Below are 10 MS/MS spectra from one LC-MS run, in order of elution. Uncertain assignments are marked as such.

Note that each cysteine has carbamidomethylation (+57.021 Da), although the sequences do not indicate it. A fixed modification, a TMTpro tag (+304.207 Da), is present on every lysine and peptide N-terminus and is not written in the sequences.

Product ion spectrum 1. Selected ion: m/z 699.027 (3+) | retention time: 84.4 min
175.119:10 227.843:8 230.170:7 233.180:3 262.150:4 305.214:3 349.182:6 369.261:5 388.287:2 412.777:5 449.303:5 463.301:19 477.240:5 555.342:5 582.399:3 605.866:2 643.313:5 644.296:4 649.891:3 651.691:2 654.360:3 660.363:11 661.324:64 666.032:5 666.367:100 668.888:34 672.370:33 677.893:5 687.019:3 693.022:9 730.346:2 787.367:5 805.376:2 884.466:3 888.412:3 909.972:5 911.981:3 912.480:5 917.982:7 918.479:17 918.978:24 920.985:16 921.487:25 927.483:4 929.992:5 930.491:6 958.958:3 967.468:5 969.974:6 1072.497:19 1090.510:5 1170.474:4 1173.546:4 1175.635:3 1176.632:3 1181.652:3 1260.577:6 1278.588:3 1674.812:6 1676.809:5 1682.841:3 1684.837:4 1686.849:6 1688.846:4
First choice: KSTPSTGS(+79.97)PSQSSR
How sure: confident
Chemical formula: C71[13C]14H146N21[15N]4O33P
Share of listed intensity explained: 54%
Assignments:
* 175.119 = y1
* 262.150 = y2
* 305.214 = tag ion
* 349.182 = y3
* 369.261 = b1++
* 412.777 = b2++
* 463.301 = b3++
* 477.240 = y4
* 555.342 = b5++
* 605.866 = b6++
* 643.313 = y6-H2O
* 644.296 = y6-NH3
* 661.324 = y6
* 666.367 = p-H3PO4+++
* 668.888 = b8-H3PO4++
* 693.022 = p-H2O+++
* 730.346 = y7-H3PO4
* 787.367 = y8-H3PO4
* 888.412 = y9-H3PO4
* 1072.497 = y11-H3PO4
* 1170.474 = y11
* 1173.546 = y12-H3PO4
* 1260.577 = y13-H3PO4

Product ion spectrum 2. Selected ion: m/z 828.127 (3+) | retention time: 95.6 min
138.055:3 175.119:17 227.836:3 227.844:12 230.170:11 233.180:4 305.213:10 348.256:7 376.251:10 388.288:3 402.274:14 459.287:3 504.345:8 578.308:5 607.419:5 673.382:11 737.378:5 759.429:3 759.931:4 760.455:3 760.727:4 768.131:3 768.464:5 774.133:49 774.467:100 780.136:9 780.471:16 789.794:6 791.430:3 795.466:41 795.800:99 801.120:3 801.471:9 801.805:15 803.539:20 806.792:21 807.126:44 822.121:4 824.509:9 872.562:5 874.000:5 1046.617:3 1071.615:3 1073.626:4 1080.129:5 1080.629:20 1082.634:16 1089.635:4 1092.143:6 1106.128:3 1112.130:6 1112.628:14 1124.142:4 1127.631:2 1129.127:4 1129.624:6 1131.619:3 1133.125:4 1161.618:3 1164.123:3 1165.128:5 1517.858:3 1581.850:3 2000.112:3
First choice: AM(+15.99)VDSQQKS(+79.97)PVKR
How sure: probable
Chemical formula: C85[13C]21H184N23[15N]6O33PS
Share of listed intensity explained: 45%
Assignments:
* 175.119 = y1
* 305.213 = tag ion
* 348.256 = a1
* 376.251 = b1
* 402.274 = y4++
* 459.287 = b2-CH4SO
* 607.419 = y2
* 673.382 = b4-CH4SO
* 737.378 = b4
* 791.430 = b9-H3PO4++
* 795.466 = p-H3PO4+++
* 795.800 = p-H3PO4+++ M+1
* 803.539 = y4
* 806.792 = p-CH4SO+++
* 807.126 = p-CH4SO+++ M+1
* 822.121 = p-H2O+++
* 824.509 = y9-H3PO4++
* 872.562 = y5-H3PO4
* 1581.850 = b9-H3PO4

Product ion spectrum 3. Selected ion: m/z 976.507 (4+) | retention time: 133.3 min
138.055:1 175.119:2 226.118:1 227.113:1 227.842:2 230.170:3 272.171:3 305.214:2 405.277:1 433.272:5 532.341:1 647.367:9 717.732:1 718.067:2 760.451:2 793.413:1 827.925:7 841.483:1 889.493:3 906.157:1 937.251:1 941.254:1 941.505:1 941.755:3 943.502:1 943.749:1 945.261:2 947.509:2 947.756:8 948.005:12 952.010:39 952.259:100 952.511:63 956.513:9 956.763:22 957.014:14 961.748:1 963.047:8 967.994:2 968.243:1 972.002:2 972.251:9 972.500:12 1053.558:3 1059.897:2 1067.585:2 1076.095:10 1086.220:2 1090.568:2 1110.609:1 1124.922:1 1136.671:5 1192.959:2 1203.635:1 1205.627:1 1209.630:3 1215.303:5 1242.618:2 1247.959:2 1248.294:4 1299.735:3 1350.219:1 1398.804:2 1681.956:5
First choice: QVDLESNPQNRS(+79.97)PESRPSVVYPSTKFPR
How sure: confident
Chemical formula: C155[13C]14H271N44[15N]4O55P
Share of listed intensity explained: 72%
Assignments:
* 175.119 = y1
* 272.171 = y2
* 305.214 = tag ion
* 405.277 = a1
* 433.272 = b1
* 532.341 = b2
* 647.367 = b3
* 717.732 = y16+++
* 718.067 = y16+++ M+1
* 760.451 = b4
* 793.413 = b11++
* 827.925 = b12-H3PO4++
* 841.483 = y12++
* 889.493 = b5
* 952.010 = p-H3PO4++++
* 952.259 = p-H3PO4++++ M+1
* 952.511 = p-H3PO4++++ M+2
* 963.047 = y14++
* 972.002 = p-H2O++++
* 972.251 = p-NH3++++
* 972.500 = p-NH3++++ M+1
* 1067.585 = y16-NH3++
* 1076.095 = y16++
* 1086.220 = y25+++
* 1090.568 = b7
* 1110.609 = y17-H3PO4++
* 1136.671 = y7
* 1299.735 = y8
* 1398.804 = y9
* 1681.956 = y12

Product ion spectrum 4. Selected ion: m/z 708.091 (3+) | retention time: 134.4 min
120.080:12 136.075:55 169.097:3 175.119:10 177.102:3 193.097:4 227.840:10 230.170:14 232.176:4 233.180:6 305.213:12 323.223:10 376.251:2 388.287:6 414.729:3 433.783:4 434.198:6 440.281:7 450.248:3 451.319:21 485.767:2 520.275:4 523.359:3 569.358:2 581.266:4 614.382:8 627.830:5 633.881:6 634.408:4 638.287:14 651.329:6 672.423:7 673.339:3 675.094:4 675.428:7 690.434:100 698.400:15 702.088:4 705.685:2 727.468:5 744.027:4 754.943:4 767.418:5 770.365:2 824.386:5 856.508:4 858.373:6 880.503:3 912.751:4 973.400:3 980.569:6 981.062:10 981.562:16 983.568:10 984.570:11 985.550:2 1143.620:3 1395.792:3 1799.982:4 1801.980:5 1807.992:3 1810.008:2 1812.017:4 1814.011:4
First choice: KELSAEELYK
How sure: confident
Chemical formula: C78[13C]21H163N15[15N]6O28
Share of listed intensity explained: 28%
Assignments:
* 136.075 = Imm-Y
* 305.213 = tag ion
* 433.783 = b2++
* 451.319 = y1
* 569.358 = b5++
* 614.382 = y2
* 633.881 = b6++
* 698.400 = b7++
* 702.088 = p-H2O+++
* 727.468 = y3
* 754.943 = b8++
* 856.508 = y4
* 985.550 = y5
* 1143.620 = y7
* 1395.792 = b7

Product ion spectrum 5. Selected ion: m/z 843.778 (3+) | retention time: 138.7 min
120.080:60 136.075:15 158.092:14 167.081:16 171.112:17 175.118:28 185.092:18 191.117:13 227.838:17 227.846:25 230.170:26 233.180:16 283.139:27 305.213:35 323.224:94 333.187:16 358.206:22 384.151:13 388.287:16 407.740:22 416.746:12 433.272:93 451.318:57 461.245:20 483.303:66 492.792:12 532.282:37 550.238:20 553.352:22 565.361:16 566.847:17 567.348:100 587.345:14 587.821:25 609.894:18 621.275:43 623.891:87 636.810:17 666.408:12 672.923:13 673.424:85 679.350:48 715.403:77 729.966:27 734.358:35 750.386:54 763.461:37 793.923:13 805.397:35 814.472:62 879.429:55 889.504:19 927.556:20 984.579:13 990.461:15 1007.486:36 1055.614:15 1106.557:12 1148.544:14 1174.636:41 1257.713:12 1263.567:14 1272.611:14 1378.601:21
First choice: QPGQVIGATTPSTGS(+79.97)PTNK
How sure: confident
Chemical formula: C93[13C]14H180N25[15N]4O38P
Share of listed intensity explained: 31%
Assignments:
* 283.139 = internal PGQ
* 305.213 = tag ion
* 416.746 = y5-H3PO4++
* 433.272 = b1
* 451.318 = y1
* 565.361 = y2
* 587.345 = b3
* 587.821 = y9-H3PO4++
* 636.810 = y9++
* 666.408 = y3
* 715.403 = b4
* 763.461 = y4
* 814.472 = b5
* 889.504 = y6-H3PO4
* 927.556 = b6
* 984.579 = b7
* 1055.614 = b8
* 1174.636 = y9-H3PO4
* 1257.713 = b10
* 1272.611 = y9

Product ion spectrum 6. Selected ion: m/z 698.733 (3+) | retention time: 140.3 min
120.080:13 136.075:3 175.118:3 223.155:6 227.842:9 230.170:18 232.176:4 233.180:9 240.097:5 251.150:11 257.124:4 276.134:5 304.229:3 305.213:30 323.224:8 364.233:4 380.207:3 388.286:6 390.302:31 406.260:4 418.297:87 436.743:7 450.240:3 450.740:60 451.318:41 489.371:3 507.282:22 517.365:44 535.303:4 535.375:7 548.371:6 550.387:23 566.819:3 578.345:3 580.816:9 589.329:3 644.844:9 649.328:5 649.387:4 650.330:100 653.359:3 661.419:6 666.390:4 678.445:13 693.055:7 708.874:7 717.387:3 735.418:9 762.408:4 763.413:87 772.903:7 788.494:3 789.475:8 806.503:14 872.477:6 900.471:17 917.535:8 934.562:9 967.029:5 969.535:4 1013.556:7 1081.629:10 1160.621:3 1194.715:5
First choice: TEDIHLFQQQVK
How sure: confident
Chemical formula: C82[13C]14H154N20[15N]4O27
Share of listed intensity explained: 66%
Assignments:
* 120.080 = Imm-F
* 223.155 = internal IH-CO
* 251.150 = internal IH
* 257.124 = internal QQ
* 276.134 = internal FQ
* 305.213 = tag ion
* 364.233 = internal IHL
* 406.260 = b1
* 450.740 = b5++
* 451.318 = y1
* 507.282 = b6++
* 535.303 = b2
* 550.387 = y2
* 580.816 = b7++
* 644.844 = b8++
* 650.330 = b3
* 661.419 = y3-NH3
* 666.390 = y8++
* 678.445 = y3
* 693.055 = p-NH3+++
* 708.874 = b9++
* 735.418 = a4
* 763.413 = b4
* 772.903 = b10++
* 788.494 = y4-H2O
* 789.475 = y4-NH3
* 806.503 = y4
* 872.477 = a5
* 900.471 = b5
* 917.535 = y5-NH3
* 934.562 = y5
* 1013.556 = b6
* 1081.629 = y6
* 1160.621 = b7
* 1194.715 = y7

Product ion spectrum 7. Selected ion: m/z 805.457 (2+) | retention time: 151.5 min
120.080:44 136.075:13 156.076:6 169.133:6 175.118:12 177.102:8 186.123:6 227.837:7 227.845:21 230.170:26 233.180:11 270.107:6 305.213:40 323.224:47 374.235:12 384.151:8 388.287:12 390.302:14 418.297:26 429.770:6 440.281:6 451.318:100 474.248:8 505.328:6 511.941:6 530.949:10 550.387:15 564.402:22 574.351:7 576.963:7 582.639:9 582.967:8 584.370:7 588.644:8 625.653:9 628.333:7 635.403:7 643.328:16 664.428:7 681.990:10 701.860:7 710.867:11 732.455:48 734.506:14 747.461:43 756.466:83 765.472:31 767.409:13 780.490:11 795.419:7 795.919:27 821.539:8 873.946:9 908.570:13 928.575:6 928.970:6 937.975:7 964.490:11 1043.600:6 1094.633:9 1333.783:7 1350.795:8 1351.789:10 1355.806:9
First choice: ISS(+79.97)TSSLVK
How sure: possible
Lower-ranked matches: ISSTS(+79.97)SLVK [unlikely]; ISST(+79.97)SSLVK [unlikely]; ISSTSS(+79.97)LVK [unlikely]
Assignments, taking the likeliest candidate:
* 305.213 = tag ion
* 390.302 = a1
* 418.297 = b1
* 451.318 = y1
* 505.328 = b2
* 550.387 = y2
* 574.351 = b3-H3PO4
* 756.466 = p-H3PO4++
* 1094.633 = y8-H3PO4

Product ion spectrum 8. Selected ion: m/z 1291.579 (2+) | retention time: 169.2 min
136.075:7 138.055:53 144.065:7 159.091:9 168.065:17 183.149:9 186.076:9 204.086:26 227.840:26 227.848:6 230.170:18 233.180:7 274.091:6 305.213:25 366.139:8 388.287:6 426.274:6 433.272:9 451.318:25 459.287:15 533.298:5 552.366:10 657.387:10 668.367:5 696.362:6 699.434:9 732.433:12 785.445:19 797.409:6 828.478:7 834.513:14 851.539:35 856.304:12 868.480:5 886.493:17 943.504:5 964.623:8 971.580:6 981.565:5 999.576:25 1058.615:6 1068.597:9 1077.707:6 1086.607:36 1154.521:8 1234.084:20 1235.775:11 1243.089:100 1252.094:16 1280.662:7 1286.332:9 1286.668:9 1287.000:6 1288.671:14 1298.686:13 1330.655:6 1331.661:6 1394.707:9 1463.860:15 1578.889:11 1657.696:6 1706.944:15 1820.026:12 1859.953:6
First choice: GGGGYTCQS(+79.97)GSGWDEFTK
How sure: likely
Assignments:
* 136.075 = Imm-Y
* 159.091 = Imm-W
* 305.213 = tag ion
* 451.318 = y1
* 533.298 = b4
* 552.366 = y2
* 668.367 = a5
* 696.362 = b5
* 699.434 = y3
* 797.409 = b6
* 828.478 = y4
* 943.504 = y5
* 1154.521 = b9-H3PO4
* 1330.655 = y9
* 1331.661 = y9 M+1

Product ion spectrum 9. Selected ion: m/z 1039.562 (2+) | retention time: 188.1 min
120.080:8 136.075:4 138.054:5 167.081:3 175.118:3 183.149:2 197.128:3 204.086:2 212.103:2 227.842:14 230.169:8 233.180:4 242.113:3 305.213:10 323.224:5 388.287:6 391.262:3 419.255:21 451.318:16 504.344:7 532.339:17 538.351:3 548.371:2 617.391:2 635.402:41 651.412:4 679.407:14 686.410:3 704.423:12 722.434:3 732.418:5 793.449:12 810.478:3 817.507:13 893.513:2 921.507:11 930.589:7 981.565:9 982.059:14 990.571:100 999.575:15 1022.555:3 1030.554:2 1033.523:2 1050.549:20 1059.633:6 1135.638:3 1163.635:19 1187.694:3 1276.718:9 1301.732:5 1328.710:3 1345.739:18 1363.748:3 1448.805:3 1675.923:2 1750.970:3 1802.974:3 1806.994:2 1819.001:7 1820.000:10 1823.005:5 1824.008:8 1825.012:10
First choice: NLFNQELLS(+79.97)PSK
How sure: confident
Chemical formula: C78[13C]14H151N18[15N]4O29P
Share of listed intensity explained: 69%
Assignments:
* 120.080 = Imm-F
* 305.213 = tag ion
* 391.262 = a1
* 419.255 = b1
* 451.318 = y1
* 504.344 = a2
* 532.339 = b2
* 538.351 = y2
* 617.391 = y3-H2O
* 635.402 = y3
* 651.412 = a3
* 679.407 = b3
* 704.423 = y4-H3PO4
* 793.449 = b4
* 817.507 = y5-H3PO4
* 893.513 = a5
* 921.507 = b5
* 930.589 = y6-H3PO4
* 990.571 = p-H3PO4++
* 1022.555 = a6
* 1030.554 = p-H2O++
* 1033.523 = b6-NH3
* 1050.549 = b6
* 1059.633 = y7-H3PO4
* 1135.638 = a7
* 1163.635 = b7
* 1187.694 = y8-H3PO4
* 1276.718 = b8
* 1301.732 = y9-H3PO4
* 1345.739 = b9-H3PO4
* 1448.805 = y10-H3PO4

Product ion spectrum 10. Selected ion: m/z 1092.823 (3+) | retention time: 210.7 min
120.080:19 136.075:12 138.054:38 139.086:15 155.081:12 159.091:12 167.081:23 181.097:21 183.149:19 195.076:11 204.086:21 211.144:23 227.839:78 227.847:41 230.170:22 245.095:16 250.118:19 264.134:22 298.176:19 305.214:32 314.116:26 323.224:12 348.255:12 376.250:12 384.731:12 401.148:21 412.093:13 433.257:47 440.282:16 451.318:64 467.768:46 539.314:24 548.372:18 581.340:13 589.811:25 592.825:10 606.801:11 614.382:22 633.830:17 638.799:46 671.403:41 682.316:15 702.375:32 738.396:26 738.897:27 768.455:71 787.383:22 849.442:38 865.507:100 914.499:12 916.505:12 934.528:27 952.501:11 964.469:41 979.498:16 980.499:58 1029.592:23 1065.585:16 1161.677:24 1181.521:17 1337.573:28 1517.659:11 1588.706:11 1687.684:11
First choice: YAYFNGCSS(+79.97)PTAPLSPM(+15.99)S(+79.97)PPGYK
How sure: likely
Lower-ranked matches: YAYFNGCS(+79.97)SPTAPLSPM(+15.99)S(+79.97)PPGYK [unlikely]; YAYFNGCSSPT(+79.97)APLSPM(+15.99)S(+79.97)PPGYK [unlikely]
Assignments, taking the likeliest candidate:
* 120.080 = Imm-F
* 136.075 = Imm-Y
* 155.081 = internal PG
* 183.149 = internal PL-CO
* 211.144 = internal PL
* 245.095 = internal PM(+15.99)
* 298.176 = internal PLS
* 305.214 = tag ion
* 384.731 = y4++
* 412.093 = internal PM(+15.99)S(+79.97)
* 433.257 = y5++
* 440.282 = a1
* 451.318 = y1
* 467.768 = y6-H3PO4++
* 539.314 = b2
* 589.811 = y8-H3PO4++
* 606.801 = y8-CH4SO++
* 614.382 = y2
* 638.799 = y8++
* 671.403 = y3
* 682.316 = y9++
* 702.375 = b3
* 738.396 = y11-H3PO4++
* 738.897 = y11-H3PO4++ M+1
* 768.455 = y4
* 787.383 = y11++
* 849.442 = b4
* 865.507 = y5
* 934.528 = y6-H3PO4

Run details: Sample organism: Homo sapiens. Recorded for this sample: method: TMTpro 18-plex, Orbitrap HCD MS2. Protease for the digest: trypsin. The fragments were produced by HCD.